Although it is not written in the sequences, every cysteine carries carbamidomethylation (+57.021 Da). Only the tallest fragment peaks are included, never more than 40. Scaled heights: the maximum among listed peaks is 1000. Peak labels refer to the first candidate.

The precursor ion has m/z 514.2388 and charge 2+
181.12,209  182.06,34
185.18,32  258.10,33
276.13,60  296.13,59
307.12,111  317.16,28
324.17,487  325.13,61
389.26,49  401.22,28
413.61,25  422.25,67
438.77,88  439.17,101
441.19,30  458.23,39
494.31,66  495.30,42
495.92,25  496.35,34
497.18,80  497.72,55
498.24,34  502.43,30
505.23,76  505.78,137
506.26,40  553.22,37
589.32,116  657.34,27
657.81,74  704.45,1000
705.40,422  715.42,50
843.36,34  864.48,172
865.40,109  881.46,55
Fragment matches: 276.13 (y_2 +EK); 389.26 (y_3 +L); 502.43 (y_4 +L); 589.32 (y_5 +S); 704.45 (y_6 +D); 864.48 (y_7 +C); 324.17 (b_2 +YC); 439.17 (b_3 +D); 881.46 (b_7); 258.10 (y_2-H2O); 307.12 (b_2-NH3); 296.13 (a_2); 505.23 (precursor-H2O^2); 705.40 (y_6 iso1); 865.40 (y_7 iso1)
Proposed sequence: YCDSLLEK
ID confidence: very high, 99%
Could also be: none
Modifications: only the fixed ones | Molecular formula: C44H70N10O16S | Error: -6.0 ppm | Explained intensity: 68% | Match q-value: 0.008 | Measured neutral mass: 1026.463 Da | Order taken from the database: none

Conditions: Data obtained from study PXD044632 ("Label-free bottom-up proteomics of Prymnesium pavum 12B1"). Source species: Prymnesium parvum. Digestion was done with trypsin. Recorded with CID fragmentation (instrument: Orbitrap Fusion). Fragments were measured at unit resolution, so match them within 0.5 m/z.